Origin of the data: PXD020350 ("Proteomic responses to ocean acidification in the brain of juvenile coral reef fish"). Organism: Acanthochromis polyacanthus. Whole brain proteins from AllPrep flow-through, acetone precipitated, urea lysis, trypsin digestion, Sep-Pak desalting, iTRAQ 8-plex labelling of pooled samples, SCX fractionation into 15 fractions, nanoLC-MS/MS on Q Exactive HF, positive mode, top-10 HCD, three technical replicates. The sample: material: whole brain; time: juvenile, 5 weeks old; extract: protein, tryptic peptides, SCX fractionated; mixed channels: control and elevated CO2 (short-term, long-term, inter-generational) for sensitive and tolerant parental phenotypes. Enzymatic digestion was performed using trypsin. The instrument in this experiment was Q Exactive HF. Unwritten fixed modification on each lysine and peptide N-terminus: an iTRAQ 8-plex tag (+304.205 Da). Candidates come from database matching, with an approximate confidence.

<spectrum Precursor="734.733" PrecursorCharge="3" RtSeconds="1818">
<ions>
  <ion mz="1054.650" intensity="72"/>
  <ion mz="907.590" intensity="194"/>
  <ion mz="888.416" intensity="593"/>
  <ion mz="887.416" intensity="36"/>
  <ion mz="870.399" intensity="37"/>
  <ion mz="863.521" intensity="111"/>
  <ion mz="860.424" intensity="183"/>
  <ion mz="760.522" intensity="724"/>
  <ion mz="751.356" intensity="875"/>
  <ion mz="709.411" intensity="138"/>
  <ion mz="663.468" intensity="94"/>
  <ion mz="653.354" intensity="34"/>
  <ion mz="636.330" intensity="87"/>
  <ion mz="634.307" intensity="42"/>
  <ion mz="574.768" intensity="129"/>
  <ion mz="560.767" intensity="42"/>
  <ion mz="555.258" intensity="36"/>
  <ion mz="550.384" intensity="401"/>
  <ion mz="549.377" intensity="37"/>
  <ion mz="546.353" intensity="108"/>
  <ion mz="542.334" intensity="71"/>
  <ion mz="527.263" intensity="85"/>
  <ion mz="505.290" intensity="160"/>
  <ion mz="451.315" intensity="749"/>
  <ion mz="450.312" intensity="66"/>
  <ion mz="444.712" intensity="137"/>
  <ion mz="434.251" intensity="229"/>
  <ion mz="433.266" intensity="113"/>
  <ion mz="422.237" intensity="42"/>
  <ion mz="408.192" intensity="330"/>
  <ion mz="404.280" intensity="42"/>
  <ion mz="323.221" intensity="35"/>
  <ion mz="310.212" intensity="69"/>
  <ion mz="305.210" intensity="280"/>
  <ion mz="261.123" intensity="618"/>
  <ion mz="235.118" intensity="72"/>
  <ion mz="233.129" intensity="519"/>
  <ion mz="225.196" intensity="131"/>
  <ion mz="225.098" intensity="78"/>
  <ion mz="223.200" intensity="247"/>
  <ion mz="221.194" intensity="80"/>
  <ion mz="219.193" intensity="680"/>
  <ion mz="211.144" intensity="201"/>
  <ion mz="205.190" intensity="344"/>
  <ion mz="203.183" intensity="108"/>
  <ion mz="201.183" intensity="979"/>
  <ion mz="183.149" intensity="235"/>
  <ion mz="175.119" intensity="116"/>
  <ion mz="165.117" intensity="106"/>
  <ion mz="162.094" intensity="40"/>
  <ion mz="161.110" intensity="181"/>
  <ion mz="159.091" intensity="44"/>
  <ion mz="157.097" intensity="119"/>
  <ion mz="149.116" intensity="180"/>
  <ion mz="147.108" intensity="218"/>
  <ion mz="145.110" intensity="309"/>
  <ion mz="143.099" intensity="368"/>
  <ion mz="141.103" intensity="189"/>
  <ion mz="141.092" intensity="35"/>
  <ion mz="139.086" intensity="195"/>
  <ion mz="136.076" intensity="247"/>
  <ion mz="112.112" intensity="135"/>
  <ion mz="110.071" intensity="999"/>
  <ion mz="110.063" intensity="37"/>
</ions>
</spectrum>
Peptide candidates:
  EAMDHPYFFPIVK (very high)
Formula: C91[13C]14H156N22[15N]2O25S
Calculated monoisotopic mass: 2201.1805 Da
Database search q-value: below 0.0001
From protein: non-specific serine/threonine protein kinase (A0A3Q1EN83)
Precursor neutral mass: 2201.177 Da
Fragment ions:
451.315: y1
550.384: y2
663.468: y3
760.522: y4
907.590: y5
1054.650: y6
434.251: b1
505.290: b2
636.330: b3
751.356: b4
888.416: b5
444.712: b5++
574.768: b7++
870.399: b5-H2O
860.424: a5
183.149: internal PI-CO
211.144: internal PI
233.129: internal PY-CO
235.118: internal HP
261.123: internal PY
310.212: internal PIV
408.192: internal PYF
555.258: internal PYFF
110.071: H immonium
136.076: Y immonium
305.210: whole tag